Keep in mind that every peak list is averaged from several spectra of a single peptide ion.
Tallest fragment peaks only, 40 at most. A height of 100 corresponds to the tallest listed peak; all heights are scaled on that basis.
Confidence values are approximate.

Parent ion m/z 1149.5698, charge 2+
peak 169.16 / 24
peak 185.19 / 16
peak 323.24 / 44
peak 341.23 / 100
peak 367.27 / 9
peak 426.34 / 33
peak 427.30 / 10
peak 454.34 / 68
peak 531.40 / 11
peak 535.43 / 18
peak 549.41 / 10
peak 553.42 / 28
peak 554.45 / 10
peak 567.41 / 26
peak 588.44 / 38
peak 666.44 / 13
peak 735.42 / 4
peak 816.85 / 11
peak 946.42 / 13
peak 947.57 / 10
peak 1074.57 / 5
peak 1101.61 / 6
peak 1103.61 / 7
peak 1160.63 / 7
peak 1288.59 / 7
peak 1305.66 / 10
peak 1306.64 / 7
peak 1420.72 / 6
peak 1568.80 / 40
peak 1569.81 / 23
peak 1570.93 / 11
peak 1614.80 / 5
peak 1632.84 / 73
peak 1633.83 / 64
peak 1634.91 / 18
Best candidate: IVPATAIPDDWM[+15.9949]GLDVGPDATK
Reliability: 75%
Close rivals: IVPATAIPDDW[+15.9949]MGLDVGPDATK 15%
The fragments leave the site open.
Annotation (top candidate): a2 = 185.19, a5 = 454.34, y5 = 531.40, b6-H2O = 535.43, b6 = 553.42, b6 isotope = 554.45, y6 = 588.44, b7 = 666.44, a8 = 735.42, y15++ = 816.85, y11-H2O = 1101.61, y12-NH3 = 1288.59, y12 = 1305.66, y12 isotope = 1306.64, y13 = 1420.72, y15-H2O = 1614.80, y15 = 1632.84, y15 isotope = 1633.83

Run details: Taxonomy: Zea mays. The technique used to fragment the peptides was HCD. Fragment masses are of low resolution, good to about 0.5 m/z.